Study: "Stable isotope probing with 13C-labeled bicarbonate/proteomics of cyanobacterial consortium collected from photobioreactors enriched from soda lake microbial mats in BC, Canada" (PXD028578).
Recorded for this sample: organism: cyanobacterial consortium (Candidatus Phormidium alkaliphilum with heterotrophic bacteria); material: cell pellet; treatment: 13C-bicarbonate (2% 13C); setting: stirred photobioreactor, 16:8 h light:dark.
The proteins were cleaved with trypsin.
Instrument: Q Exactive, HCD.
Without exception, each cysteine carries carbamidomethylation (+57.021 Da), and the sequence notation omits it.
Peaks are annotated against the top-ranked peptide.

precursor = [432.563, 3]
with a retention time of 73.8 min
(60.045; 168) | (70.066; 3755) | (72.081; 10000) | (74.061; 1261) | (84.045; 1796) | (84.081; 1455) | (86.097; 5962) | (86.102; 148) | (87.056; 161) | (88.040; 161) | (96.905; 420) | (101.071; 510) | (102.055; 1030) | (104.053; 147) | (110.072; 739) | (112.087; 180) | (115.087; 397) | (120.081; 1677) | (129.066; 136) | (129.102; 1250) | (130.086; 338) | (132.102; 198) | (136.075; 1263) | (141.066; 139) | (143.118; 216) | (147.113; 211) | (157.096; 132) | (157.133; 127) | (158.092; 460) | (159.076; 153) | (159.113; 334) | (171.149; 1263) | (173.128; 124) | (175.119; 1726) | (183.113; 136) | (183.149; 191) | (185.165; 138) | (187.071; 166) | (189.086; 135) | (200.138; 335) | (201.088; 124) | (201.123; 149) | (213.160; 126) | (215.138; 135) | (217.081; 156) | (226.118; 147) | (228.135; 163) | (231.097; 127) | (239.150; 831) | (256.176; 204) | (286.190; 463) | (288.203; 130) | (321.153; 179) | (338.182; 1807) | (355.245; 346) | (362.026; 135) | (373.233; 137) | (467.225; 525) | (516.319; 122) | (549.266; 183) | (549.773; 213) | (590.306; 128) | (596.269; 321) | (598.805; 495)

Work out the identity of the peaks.
y1 = 175.119, y2 = 338.182, y3 = 467.225, y4 = 596.269, y8++ = 549.266, y9++ = 598.805, b3 = 355.245, y1-NH3 = 158.092, y2-NH3 = 321.153, a2 = 171.149, internal TE = 231.097, internal VR = 256.176, Imm-P = 70.066, Imm-V = 72.081, Imm-T = 74.061, Imm-E-H2O = 84.045, Imm-E = 102.055, Imm-R-NH3 = 112.087, Imm-F = 120.081, Imm-Y = 136.075, y8++ isotope = 549.773

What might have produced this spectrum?
VVRPFTEEYR
Estimated confidence: 0.99

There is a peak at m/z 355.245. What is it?
m/z 355.245, ion b3, the first 3 residues (VVR), charge 1+.